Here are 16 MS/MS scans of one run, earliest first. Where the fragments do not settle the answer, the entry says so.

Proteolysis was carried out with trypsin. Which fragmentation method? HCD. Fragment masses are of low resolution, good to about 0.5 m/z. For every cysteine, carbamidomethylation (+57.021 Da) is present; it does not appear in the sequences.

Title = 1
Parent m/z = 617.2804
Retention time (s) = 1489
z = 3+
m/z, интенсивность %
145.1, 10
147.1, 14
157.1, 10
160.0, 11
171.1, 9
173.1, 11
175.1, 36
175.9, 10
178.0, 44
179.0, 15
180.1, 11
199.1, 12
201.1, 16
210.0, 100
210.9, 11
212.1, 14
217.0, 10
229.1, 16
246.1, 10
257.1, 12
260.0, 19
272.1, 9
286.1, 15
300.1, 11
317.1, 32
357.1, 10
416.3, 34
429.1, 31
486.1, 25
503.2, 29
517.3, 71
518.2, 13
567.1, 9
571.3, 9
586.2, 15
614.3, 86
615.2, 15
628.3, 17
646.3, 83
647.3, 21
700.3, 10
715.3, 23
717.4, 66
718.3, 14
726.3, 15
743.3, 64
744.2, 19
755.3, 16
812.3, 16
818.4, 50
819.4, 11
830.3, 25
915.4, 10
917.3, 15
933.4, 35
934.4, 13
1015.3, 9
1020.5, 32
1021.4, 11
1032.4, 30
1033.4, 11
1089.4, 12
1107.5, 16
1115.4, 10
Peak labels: 614.3: b6+; 646.3: y6+; 517.3: y5+; 717.4: y7+; 743.3: b7+; 818.4: y8+; 175.1: y1+; 933.4: y9+; 416.3: y4+; 1020.5: y10+; 317.1: y3+; 429.1: b4+; 1032.4: b10+; 830.3: b8+; 486.1: b5+; 715.3: a7+; 647.3: y6+ 13C; 744.2: b7+ 13C; 628.3: y6-H2O+; 1107.5: y11+; 229.1: y2-NH3+ or a2+; 812.3: b8-H2O+; 286.1: a3+; 726.3: b7-NH3+; 615.2: b6+ 13C; 917.3: b9+; 586.2: a6+; 718.3: y7+ 13C; 518.2: y5+ 13C; 934.4: y9+ 13C; 257.1: b2+; 1033.4: b10+ 13C; 819.4: y8+ 13C; 1021.4: y10+ 13C; 300.1: y3-NH3+; 700.3: y7-NH3+; 157.1: y1-H2O+; 246.1: y2+; 1115.4: b11-H2O+; 915.4: y9-H2O+; 567.1: b11++
Rank 1: (carb)-GRGDGQESSDTAETVAAR [0.80]; or anything else [0.20]

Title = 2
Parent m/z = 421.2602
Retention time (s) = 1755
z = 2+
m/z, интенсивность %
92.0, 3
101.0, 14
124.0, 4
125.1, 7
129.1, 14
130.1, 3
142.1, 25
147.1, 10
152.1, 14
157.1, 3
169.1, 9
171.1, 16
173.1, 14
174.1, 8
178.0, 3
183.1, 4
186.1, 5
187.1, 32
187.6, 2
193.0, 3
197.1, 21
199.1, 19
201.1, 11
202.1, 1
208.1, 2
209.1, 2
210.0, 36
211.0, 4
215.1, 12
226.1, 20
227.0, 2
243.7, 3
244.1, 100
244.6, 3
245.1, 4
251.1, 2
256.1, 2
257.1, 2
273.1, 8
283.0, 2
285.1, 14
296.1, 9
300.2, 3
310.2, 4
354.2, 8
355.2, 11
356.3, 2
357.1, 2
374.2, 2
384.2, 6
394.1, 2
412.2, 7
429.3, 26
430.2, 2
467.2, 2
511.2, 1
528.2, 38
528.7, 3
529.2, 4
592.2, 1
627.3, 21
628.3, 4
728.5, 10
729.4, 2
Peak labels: 244.1: y2+; 528.2: y5+; 226.1: y2-H2O+; 199.1: a2+; 129.1: y1-H2O+; 728.5: y7+; 147.1: y1+; 296.1: b3-H2O+; 209.1: b2-H2O+; 729.4: y7+ 13C
Rank 1: ILSGNLPK [0.90]

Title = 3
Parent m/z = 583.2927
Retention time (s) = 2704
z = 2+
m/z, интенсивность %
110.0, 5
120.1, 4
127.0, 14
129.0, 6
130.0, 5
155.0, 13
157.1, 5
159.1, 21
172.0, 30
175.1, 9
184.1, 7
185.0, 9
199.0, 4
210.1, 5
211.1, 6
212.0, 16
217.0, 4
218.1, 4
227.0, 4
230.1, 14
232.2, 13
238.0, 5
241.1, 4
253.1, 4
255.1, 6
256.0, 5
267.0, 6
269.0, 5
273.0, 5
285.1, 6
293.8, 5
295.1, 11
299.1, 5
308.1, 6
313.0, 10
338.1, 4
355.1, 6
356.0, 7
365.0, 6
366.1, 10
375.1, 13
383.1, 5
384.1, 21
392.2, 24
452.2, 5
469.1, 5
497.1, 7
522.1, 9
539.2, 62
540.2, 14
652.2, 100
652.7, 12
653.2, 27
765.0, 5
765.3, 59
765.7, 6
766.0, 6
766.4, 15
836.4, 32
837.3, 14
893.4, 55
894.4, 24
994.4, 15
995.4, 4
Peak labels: 652.2: y5+; 539.2: y4+; 765.3: y6+; 893.4: y8+; 836.4: y7+; 172.0: b2+; 894.4: y8+ 13C; 392.2: y3+; 384.1: b5-NH3+; 994.4: y9+; 540.2: y4+ 13C; 837.3: y7+ 13C; 232.2: y2+; 155.0: b2-NH3+; 375.1: y3-NH3+; 313.0: b4-NH3+; 175.1: y1+; 255.1: b3-H2O+; 157.1: y1-H2O+; 273.0: b3+; 995.4: y9+ 13C; 120.1: Imm-F
Rank 1: GNTGAILFCGR [0.99]

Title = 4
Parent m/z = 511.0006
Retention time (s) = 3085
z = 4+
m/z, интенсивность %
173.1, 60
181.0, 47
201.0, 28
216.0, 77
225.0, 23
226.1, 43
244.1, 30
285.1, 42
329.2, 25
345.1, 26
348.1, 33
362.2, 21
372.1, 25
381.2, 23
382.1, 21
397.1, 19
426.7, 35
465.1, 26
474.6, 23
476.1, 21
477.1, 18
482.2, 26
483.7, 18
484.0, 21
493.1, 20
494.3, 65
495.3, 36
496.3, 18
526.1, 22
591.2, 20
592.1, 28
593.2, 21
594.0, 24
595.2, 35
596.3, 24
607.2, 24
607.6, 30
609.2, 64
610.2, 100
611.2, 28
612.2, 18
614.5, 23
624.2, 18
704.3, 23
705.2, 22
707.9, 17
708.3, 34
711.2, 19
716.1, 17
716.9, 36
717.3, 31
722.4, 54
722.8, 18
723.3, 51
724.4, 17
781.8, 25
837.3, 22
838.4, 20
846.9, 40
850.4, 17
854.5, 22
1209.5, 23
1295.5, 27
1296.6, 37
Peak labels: 610.2: b11++; 216.0: b2+; 609.2: y16+++; 285.1: y2-H2O+; 708.3: b13++; 345.1: b3+; 526.1: y9++; 362.2: y6++
Rank 1: SQELCGSEVPMVPEHGRK picked at isotope +1 [0.40]; or anything else [0.60]

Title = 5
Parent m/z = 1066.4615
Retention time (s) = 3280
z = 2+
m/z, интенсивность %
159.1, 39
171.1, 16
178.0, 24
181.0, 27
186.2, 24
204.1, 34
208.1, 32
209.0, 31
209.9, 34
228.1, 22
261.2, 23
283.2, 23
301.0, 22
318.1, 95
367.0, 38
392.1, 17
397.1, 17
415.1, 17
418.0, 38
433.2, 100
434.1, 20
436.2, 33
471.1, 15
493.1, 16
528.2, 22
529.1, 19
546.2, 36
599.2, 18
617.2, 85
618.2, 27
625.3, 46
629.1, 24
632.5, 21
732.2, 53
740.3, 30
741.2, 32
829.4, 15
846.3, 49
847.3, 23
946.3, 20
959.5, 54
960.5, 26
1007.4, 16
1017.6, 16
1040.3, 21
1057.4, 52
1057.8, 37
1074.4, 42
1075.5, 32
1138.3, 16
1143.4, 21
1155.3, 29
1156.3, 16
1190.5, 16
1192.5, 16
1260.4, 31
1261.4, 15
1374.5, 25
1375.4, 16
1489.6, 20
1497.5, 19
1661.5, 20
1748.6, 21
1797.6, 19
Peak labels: 433.2: y5+; 318.1: y4+; 617.2: y7+; 959.5: y10+; 732.2: y8+; 1057.4: precursor-H2O++; 846.3: y9+; 625.3: b7-H2O+; 1074.4: y11+; 159.1: Imm-W; 367.0: b4-NH3+; 546.2: y6+; 204.1: y2+; 741.2: b8-NH3+; 208.1: b2-H2O+; 1075.5: y11+ 13C; 1260.4: y12+; 740.3: b8-H2O+; 1155.3: b11-H2O+; 618.2: y7+ 13C; 960.5: y10+ 13C; 1374.5: y13+; 186.2: y2-H2O+; 847.3: y9+ 13C; 283.2: b3+; 261.2: y3+; 528.2: b6+; 301.0: y4-NH3+; 1040.3: b10-H2O+; 1748.6: y17+; 434.1: y5+ 13C; 1489.6: y14+; 1797.6: b17-NH3+; 1497.5: b14-H2O+; 599.2: y7-H2O+; 415.1: y5-H2O+; 1375.4: y13+ 13C; 1156.3: b11-H2O+ 13C; 1261.4: y12+ 13C; 471.1: b5+; 829.4: y9-NH3+
Rank 1: QPGTSGN(deam)DNWDLNDALDGGGK [0.80]; or QPGTSGNDN(deam)WDLNDALDGGGK [0.10]
Same sequence; the site is what is uncertain.

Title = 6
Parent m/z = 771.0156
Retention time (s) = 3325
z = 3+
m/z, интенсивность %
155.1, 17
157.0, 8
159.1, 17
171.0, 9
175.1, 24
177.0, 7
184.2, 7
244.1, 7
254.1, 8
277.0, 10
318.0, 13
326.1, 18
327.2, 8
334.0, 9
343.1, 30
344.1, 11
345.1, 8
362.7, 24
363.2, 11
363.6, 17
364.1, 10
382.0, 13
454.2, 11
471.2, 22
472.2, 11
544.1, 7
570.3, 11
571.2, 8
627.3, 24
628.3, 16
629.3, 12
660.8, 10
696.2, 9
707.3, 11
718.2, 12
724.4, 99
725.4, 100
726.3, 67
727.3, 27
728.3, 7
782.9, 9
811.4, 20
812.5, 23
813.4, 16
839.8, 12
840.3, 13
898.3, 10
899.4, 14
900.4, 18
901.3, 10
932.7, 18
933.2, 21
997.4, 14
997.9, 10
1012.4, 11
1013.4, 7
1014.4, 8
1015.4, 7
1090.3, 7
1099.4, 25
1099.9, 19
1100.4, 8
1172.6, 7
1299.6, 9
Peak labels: no ion series assigned
Rank 1: no confident match

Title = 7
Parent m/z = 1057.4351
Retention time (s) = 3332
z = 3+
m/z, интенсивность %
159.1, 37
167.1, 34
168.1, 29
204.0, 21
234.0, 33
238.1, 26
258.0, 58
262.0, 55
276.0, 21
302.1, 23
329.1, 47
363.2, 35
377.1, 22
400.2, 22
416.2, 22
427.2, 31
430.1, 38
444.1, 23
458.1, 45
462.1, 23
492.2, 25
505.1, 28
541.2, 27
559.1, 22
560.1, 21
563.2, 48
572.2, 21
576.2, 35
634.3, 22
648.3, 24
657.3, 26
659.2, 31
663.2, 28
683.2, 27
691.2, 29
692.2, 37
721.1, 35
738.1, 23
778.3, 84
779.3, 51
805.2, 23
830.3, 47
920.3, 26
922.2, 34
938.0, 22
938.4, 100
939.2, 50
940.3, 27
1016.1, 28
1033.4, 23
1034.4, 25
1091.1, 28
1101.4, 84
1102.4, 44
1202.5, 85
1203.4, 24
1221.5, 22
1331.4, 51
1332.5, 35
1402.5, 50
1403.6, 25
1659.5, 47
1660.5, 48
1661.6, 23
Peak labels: 938.4: y9+; 1202.5: y11+; 778.3: y8+; 1101.4: y10+; 262.0: b2+; 1331.4: y12+; 779.3: y8+ 13C; 939.2: y9+ 13C; 563.2: y5+; 1102.4: y10+ 13C; 430.1: b4-H2O+; 159.1: Imm-W; 721.1: y7+; 363.2: y3+; 1332.5: y12+ 13C; 234.0: a2+; 691.2: b6+; 505.1: b5+; 663.2: a6+; 1034.4: b9-NH3+; 492.2: y4+; 1203.4: y11+ 13C; 1033.4: b9-H2O+; 634.3: y6+; 377.1: b3+; 276.0: y2+
Rank 1: NFDAGWCSIGASNNPCSETYCGSAAESEK picked at isotope +1 [0.80]; or NFDAGWCSIGASN(deam)NPCSETYCGSAAESEK [0.05]; or anything else [0.15]
Either deamidation, or the instrument picked a heavier isotope.

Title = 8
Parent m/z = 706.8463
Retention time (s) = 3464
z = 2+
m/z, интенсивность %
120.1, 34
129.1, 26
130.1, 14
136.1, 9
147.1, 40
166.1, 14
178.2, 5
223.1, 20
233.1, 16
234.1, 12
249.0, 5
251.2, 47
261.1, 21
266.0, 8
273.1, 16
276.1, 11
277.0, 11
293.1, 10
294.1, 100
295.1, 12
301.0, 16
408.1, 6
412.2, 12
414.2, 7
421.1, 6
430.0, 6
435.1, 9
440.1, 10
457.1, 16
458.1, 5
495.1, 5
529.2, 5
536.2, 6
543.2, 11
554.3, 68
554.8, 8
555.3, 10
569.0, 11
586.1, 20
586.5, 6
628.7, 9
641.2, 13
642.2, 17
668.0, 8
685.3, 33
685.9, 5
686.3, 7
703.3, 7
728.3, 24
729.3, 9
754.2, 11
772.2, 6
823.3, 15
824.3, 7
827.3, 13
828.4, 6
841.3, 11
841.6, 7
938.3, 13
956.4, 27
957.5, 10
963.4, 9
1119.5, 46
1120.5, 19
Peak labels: 294.1: y2+ or b2+; 554.3: y4+; 1119.5: y9+; 147.1: y1+; 120.1: Imm-F; 685.3: b5+; 956.4: y8+ or b8+; 129.1: a1+ or y1-H2O+; 728.3: y6+; 586.1: b4+; 1120.5: y9+ 13C; 457.1: b3+ or y3+; 641.2: y5+; 827.3: y7+; 938.3: b8-H2O+; 276.1: b2-H2O+ or y2-H2O+; 754.2: b6-H2O+; 841.3: b7-H2O+; 729.3: y6+ 13C; 628.7: y10++; 136.1: Imm-Y; 266.0: a2+; 414.2: y7++; 772.2: b6+; 536.2: y4-H2O+; 828.4: y7+ 13C
Rank 1: (carb)-LHYEVSSPYFK [0.50]; or anything else [0.50]

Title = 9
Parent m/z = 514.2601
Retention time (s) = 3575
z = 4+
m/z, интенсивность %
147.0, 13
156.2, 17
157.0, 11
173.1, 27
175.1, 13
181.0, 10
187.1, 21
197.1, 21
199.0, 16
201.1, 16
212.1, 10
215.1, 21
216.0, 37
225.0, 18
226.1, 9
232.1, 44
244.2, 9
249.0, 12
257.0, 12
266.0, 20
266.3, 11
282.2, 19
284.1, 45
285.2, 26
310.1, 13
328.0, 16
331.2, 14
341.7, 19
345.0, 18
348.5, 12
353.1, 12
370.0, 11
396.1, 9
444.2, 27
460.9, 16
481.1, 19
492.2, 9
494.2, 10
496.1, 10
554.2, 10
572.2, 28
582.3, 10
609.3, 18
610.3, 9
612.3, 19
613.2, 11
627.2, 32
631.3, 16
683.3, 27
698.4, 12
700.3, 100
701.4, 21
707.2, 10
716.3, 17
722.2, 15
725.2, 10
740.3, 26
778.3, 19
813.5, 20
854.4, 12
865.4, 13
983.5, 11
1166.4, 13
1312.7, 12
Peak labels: 284.1: y2+; 627.2: y5+; 173.1: a2+; 740.3: y6+; 609.3: y5-H2O+; 201.1: b2+; 722.2: y6-H2O+; 147.0: y1+; 1312.7: y11+; 983.5: y8+; 725.2: y12++ or b6-NH3+; 494.2: y4-H2O+; 492.2: y8++; 610.3: y5-H2O+ 13C
Rank 1: LSQEFHSLEDKLDLDHK [0.90]

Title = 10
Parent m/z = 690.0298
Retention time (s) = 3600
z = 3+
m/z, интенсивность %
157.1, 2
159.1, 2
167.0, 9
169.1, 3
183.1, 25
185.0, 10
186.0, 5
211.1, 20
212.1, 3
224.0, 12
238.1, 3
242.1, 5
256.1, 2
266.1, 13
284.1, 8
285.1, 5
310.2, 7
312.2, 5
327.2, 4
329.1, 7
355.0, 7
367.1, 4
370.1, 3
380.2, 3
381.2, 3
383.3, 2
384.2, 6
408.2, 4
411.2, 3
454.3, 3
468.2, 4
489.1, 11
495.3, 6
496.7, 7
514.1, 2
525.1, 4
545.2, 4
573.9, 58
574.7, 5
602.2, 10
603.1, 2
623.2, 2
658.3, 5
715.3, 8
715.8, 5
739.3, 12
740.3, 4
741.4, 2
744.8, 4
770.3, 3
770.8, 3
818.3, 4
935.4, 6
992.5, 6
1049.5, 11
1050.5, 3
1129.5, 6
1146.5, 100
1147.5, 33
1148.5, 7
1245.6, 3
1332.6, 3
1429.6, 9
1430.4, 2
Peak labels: 1146.5: y11+; 573.9: y11++; 1147.5: y11+ 13C; 739.3: y6+; 224.0: b2-H2O+; 1049.5: y10+; 489.1: y4+; 602.2: y5+; 1429.6: y14+; 715.3: y14++; 329.1: y3+; 355.0: b3+; 496.7: y9++; 1129.5: y11-NH3+; 992.5: y9+; 935.4: y8+; 312.2: y3-NH3+; 242.1: b2+; 327.2: a3+; 468.2: y8++; 740.3: y6+ 13C; 1245.6: y12+; 370.1: y6++; 454.3: b4+; 1332.6: y13+; 1050.5: y10+ 13C; 1430.4: y14+ 13C; 157.1: y1-H2O+; 623.2: y12++; 603.1: y5+ 13C
Rank 1: (carb)-TPIVGQPSVPGGPVHLCPGR [0.90]

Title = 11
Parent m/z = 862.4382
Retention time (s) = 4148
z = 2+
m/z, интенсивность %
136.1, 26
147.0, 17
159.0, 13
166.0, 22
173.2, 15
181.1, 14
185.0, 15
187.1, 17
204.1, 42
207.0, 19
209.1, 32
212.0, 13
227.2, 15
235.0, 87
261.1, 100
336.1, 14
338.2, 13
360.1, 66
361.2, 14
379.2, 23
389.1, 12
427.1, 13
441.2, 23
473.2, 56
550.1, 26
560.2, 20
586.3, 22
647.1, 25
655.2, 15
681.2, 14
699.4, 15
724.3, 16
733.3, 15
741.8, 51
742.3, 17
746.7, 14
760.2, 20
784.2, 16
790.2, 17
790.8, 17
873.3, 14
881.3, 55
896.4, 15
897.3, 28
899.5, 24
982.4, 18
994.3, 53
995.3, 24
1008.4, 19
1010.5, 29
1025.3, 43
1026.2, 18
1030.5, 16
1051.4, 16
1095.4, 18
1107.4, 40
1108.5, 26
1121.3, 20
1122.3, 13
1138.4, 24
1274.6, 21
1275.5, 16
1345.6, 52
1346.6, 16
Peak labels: 261.1: y3+; 360.1: y4+; 473.2: y5+; 1345.6: y13+; 741.8: y14++; 1025.3: b9+; 204.1: y2+; 899.5: y9+; 1138.4: b10+; 379.2: b3+; 586.3: y6+; 1274.6: y12+; 1026.2: b9+ 13C; 187.1: y2-NH3+; 147.0: y1+; 1030.5: y10+; 1275.5: y12+ 13C; 699.4: y7+; 896.4: b8+; 361.2: y4+ 13C
Rank 1: (carb)-TPHAEDMAELIIVGGK [0.70]; or anything else [0.30]

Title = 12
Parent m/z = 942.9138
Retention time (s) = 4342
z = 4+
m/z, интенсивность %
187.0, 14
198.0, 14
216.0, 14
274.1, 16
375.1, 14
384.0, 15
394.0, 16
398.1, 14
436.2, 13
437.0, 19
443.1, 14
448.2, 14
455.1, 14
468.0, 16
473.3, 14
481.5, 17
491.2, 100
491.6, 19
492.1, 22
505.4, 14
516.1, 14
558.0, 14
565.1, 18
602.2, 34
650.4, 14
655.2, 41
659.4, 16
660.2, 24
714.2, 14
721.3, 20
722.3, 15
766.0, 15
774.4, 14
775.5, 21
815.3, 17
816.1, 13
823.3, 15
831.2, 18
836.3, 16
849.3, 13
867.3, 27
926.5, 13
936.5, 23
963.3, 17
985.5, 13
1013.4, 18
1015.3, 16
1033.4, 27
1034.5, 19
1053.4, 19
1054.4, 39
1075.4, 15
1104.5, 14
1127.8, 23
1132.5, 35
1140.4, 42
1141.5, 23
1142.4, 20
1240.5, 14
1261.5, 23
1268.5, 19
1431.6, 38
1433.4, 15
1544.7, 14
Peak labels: 491.2: y4+; 1140.4: y10+; 655.2: b7+; 1054.4: b20-H2O++; 1431.6: y12+; 1132.5: b11+; 602.2: y5-NH3+; 1033.4: b10+; 867.3: y7+; 1141.5: y10+ 13C; 1261.5: b12+; 1053.4: y9+; 1034.5: b10+ 13C; 1268.5: y11+; 815.3: b8+; 1015.3: b10-H2O+; 394.0: y3+; 384.0: b4+ or y6++; 1544.7: y13+; 849.3: y7-H2O+
Rank 1: PSAQTGICM(ox)AVEGDNCVFDGVIYQSGETFQPSCK [0.90]

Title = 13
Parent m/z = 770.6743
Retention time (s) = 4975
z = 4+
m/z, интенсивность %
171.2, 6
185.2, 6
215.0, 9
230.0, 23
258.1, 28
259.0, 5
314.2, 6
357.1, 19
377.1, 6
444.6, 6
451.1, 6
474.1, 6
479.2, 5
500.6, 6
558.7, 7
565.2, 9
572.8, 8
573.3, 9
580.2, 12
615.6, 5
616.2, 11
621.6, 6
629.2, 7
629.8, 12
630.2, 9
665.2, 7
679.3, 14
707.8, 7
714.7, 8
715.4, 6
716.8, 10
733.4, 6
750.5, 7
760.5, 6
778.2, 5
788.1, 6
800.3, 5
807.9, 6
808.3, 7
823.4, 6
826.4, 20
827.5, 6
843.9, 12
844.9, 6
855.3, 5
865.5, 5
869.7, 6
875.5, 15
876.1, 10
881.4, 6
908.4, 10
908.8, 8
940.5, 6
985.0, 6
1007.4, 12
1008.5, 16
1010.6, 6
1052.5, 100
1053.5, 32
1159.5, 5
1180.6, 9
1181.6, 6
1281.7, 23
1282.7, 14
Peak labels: 1052.5: y9+; 1053.5: y9+ 13C; 258.1: b2+; 1281.7: y11+; 230.0: a2+; 826.4: y7+; 357.1: b3+; 875.5: y23+++; 1282.7: y11+ 13C; 1007.4: b9+; 629.8: b11++; 843.9: b15++; 573.3: b10++; 1180.6: y10+; 750.5: b13++; 827.5: y7+ 13C; 807.9: b14++; 1181.6: y10+ 13C; 733.4: y13++
Rank 1: (carb)-DVVVGQRPLHLLEDAITKPELRPCPAL [0.70]; or anything else [0.30]

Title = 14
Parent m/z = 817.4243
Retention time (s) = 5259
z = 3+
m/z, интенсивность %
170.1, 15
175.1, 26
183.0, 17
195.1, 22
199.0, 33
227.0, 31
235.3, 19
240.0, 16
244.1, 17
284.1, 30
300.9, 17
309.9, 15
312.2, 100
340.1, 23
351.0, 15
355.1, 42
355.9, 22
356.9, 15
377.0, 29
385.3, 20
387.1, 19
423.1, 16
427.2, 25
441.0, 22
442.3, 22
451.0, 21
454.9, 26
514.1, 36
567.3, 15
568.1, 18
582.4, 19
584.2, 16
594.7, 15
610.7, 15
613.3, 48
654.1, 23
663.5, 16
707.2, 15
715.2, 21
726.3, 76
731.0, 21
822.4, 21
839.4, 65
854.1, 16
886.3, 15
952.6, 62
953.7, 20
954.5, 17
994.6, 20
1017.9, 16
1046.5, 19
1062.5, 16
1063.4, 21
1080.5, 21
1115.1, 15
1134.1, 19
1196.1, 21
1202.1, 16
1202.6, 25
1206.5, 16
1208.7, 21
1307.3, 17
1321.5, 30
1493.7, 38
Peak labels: 312.2: y2+; 726.3: y6+; 839.4: y7+; 952.6: y8+; 613.3: y5+; 1493.7: y13+; 514.1: y4+; 199.0: a2+; 227.0: b2+; 1321.5: y11+; 175.1: y1+; 427.2: y3+; 1208.7: y10+; 822.4: y7-NH3+; 1080.5: y9+; 953.7: y8+ 13C; 1062.5: y9-H2O+; 854.1: b15-H2O++
Rank 1: ILD(-h2o)EEVFEGDIQQLLLVSDHR [0.55]; or ILDEE(-h2o)VFEGDIQQLLLVSDHR [0.15]; or ILDE(-h2o)EVFEGDIQQLLLVSDHR [0.15]; or anything else [0.15]
Same sequence; the site is what is uncertain.

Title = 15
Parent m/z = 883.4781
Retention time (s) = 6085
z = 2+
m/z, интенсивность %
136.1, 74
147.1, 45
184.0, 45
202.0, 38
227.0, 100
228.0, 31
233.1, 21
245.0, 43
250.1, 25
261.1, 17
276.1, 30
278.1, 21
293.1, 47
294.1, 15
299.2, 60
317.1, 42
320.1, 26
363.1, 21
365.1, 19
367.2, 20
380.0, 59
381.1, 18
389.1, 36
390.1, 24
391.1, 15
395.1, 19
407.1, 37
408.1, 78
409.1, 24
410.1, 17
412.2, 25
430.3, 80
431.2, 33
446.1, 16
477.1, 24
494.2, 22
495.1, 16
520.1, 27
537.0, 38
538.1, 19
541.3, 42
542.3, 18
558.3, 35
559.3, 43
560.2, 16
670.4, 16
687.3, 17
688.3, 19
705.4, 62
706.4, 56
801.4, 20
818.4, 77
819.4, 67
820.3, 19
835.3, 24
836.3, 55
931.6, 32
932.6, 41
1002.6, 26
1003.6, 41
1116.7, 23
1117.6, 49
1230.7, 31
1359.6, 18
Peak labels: 227.0: b2-H2O+; 430.3: y4+; 408.1: b3+; 818.4: y7+; 136.1: Imm-Y; 705.4: y6+; 299.2: y3-H2O+; 380.0: a3+; 147.1: y1+; 559.3: y10++; 245.0: b2+; 317.1: y3+; 537.0: b4+; 558.3: y5+; 931.6: y8+; 520.1: b4-NH3+; 1002.6: y9+; 412.2: y4-H2O+; 835.3: b7+; 409.1: b3+ 13C; 1116.7: y10+; 801.4: y7-NH3+; 688.3: y6-NH3+; 687.3: y6-H2O+
Rank 1: (carb)-SNYELNAILFQLGIK [0.85]; or anything else [0.15]

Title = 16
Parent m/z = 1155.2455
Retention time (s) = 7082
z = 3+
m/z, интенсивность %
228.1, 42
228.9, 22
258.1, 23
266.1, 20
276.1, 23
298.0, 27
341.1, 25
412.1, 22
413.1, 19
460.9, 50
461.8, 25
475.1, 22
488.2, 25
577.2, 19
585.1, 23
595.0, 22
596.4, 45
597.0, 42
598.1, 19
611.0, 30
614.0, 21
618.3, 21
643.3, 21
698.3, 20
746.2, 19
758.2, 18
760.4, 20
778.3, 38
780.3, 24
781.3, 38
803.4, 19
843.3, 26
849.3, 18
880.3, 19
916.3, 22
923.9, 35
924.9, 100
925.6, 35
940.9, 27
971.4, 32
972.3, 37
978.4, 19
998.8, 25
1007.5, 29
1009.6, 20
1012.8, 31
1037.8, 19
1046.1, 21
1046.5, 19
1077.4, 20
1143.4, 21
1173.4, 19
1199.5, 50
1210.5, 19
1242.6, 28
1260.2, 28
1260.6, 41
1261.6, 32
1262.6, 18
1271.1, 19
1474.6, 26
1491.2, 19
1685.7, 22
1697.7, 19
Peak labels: 1199.5: b11+; 1260.6: y12+; 778.3: y6+; 923.9: b16-H2O++ or b16-NH3++; 1261.6: y12+ 13C; 971.4: b9+; 1474.6: b13+; 843.3: b8+; 1046.1: b18++; 643.3: a6+; 618.3: y5+; 849.3: y7+
Rank 1: KLDLNSDGQLDFQEFLNLIGGLAIACHESFV [0.90]